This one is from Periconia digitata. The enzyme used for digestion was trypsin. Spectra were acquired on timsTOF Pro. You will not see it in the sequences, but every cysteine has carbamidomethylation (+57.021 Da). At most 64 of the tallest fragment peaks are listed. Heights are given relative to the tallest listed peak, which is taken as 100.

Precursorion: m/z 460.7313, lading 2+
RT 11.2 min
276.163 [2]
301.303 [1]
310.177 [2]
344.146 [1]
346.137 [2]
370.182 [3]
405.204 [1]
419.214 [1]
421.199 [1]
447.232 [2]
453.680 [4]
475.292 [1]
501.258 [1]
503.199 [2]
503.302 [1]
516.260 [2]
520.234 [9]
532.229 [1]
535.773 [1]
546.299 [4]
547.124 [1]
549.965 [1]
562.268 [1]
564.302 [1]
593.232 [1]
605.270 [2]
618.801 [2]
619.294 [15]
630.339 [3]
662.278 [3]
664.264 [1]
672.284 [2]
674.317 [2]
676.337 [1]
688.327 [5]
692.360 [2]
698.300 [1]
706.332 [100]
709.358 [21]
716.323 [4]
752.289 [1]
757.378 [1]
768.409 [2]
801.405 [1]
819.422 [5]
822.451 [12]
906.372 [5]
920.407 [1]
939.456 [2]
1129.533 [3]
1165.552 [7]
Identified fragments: 276.163 [y2 +TR] | 405.204 [y3 +E] | 520.234 [y4 +D] | 619.294 [y5 +V] | 706.332 [y6 +S] | 819.422 [y7 +L] | 516.260 [b5] | 503.199 [y4-NH3] | 688.327 [y6-H2O] | 801.405 [y7-H2O]
Ranking: {"TLSVDETR": "99%"}
Mods: none
Chemical formula: C37H65N11O16
Share of listed intensity explained: 56%
Protein match: Amine oxidase (PDIGIT_LOCUS6462, A0A9W4XIQ2)
Protein positions: 8-15
Organism: Periconia digitata
Neutral mass: 919.448 Da